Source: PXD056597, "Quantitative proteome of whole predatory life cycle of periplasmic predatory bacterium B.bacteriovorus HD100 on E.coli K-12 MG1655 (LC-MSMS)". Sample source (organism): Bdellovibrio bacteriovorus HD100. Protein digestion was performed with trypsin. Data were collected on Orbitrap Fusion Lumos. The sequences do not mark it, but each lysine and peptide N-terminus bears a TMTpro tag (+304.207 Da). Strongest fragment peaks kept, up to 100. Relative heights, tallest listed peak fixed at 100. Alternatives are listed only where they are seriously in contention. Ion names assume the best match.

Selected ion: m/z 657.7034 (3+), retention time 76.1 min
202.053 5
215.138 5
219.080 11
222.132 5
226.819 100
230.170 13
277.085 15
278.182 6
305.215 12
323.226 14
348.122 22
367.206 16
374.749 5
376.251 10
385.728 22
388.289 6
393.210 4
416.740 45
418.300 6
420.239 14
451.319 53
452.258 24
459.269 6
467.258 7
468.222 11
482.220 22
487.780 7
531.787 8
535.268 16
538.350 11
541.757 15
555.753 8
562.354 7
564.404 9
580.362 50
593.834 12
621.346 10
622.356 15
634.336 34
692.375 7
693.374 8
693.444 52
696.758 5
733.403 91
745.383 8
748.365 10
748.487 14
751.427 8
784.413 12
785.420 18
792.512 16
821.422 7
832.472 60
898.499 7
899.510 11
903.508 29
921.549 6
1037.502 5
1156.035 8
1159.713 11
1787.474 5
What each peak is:
y1 451.319
y2 580.362
y3 693.444
y4 792.512
y5 921.549
b1 420.239
b2 535.268
b3 634.336
b4 733.403
b5 832.472
b6 903.508
y2-H2O 562.354
int. AM[Oxidation] 219.080
int. M[Oxidation]E 277.085
int. AM[Oxidation]E 348.122
tag ion 305.215
Candidate sequences:
1. DDVVVAM[Oxidation]EVLEK | 99%
Mods: oxidation on M7
Error: -0.4 ppm
Share of listed intensity explained: 46%
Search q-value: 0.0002
Protein match: DNA gyrase subunit A (gyrA, Q6MRR7)
Residues: 696-707
Residues whose order the peaks leave open: none